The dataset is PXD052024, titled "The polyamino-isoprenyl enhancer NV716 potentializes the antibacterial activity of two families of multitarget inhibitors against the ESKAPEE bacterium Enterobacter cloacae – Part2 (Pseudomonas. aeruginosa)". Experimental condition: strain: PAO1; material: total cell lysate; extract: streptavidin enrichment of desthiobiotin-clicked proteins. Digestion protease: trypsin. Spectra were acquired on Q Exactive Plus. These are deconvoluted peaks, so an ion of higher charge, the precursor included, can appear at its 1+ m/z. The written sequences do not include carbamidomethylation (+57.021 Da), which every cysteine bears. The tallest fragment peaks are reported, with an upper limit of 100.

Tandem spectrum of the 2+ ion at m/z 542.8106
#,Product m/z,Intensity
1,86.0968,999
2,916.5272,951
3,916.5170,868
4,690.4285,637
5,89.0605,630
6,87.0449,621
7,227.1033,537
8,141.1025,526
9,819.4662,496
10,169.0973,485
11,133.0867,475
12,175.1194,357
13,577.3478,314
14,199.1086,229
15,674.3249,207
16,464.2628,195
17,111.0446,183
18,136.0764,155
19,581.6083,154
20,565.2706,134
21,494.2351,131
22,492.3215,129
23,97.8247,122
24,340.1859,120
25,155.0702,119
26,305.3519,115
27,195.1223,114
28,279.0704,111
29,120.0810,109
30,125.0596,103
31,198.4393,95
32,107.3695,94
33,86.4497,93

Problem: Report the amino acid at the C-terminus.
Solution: R = arginine.

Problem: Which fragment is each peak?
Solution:
ion	m/z
immonium L/I	86.0968
immonium F	120.0810
a2	141.1025
b2	169.0973
y1	175.1194
internal PE-CO	199.1086
internal PE	227.1033
internal PEL	340.1859
y4	464.2628
y5	577.3478
y6	690.4285
y7	819.4662
y8	916.5272

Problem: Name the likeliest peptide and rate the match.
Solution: PAPELLAAFR - 99%